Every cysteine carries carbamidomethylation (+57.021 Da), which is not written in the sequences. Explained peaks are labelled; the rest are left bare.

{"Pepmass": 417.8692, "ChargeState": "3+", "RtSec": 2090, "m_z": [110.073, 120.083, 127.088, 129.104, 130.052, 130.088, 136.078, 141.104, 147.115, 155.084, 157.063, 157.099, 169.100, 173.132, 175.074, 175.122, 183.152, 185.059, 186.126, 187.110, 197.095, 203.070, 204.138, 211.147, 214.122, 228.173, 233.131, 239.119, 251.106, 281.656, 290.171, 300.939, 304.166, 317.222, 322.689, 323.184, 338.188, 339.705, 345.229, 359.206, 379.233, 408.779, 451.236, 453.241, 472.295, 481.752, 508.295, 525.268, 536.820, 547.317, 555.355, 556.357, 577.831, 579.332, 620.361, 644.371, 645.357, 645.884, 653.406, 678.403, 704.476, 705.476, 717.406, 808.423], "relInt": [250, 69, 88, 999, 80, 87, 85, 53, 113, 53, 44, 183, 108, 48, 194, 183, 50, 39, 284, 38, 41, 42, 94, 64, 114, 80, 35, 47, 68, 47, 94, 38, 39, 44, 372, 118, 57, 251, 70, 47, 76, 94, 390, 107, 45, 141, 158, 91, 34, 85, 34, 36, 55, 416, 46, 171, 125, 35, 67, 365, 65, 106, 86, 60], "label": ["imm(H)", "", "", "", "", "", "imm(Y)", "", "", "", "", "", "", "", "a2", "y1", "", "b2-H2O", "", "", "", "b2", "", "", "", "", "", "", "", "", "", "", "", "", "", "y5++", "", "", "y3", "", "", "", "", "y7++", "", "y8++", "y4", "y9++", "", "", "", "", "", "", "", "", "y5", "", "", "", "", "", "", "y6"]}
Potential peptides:
1. DSSGPYHYGLR, confident
Modified residues: none; Elemental formula: C55H78N16O18; Calculated monoisotopic mass: 1250.5680 Da; Precursor mass error: +14.2 ppm; Explained intensity: 22%; Cleavages seen: 8 of 10; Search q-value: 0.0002; Order not shown by the fragments: D1-S2, G9-L10

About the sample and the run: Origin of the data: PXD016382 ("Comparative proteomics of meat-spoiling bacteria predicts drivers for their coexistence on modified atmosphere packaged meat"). Experimental condition: material: bacterial cells; medium: meat simulation medium; time: exponential growth phase. The proteins had been digested by trypsin. For these measurements the instrument was Q Exactive HF-X and fragmentation was done by HCD.